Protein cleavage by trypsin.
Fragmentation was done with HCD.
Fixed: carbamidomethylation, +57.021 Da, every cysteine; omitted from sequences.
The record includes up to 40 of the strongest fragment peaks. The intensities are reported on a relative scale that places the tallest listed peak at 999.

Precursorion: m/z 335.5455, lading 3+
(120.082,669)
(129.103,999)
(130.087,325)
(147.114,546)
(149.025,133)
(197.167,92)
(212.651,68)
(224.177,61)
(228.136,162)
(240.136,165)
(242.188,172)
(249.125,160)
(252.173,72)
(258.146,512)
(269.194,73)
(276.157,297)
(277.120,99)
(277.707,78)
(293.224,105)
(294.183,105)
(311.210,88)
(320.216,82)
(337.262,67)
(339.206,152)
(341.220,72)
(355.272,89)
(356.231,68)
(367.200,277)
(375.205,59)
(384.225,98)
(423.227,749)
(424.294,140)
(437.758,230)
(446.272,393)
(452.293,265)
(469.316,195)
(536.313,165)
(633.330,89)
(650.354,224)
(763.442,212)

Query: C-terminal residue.
Lysine [K].

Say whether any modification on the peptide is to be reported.
No, nothing to report.

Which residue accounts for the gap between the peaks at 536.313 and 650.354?
Spacing 114.041 -> asparagine (N), residue mass 114.043.

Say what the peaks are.
- Imm-F, 120.082
- y1-H2O, 129.103
- y1-NH3, 130.087
- y1, 147.114
- b2-H2O, 224.177
- internal IN, 228.136
- b2, 242.188
- internal FE-CO, 249.125
- y2-H2O, 258.146
- y2, 276.157
- internal FE, 277.120
- b3-H2O, 337.262
- internal INL, 341.220
- b3, 355.272
- b6-H2O++, 356.231
- internal NLF, 375.205
- y3, 423.227
- y7-NH3++, 437.758
- y7++, 446.272
- b4-NH3, 452.293
- b4, 469.316
- y4, 536.313
- y5-NH3, 633.330
- y5, 650.354
- y6, 763.442

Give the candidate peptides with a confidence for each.
LKINLFEK (prob. 99%)

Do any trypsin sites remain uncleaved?
Missed after K2; count 1.

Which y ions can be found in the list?
y1, y2, y3, y4, y5, y6 and y7.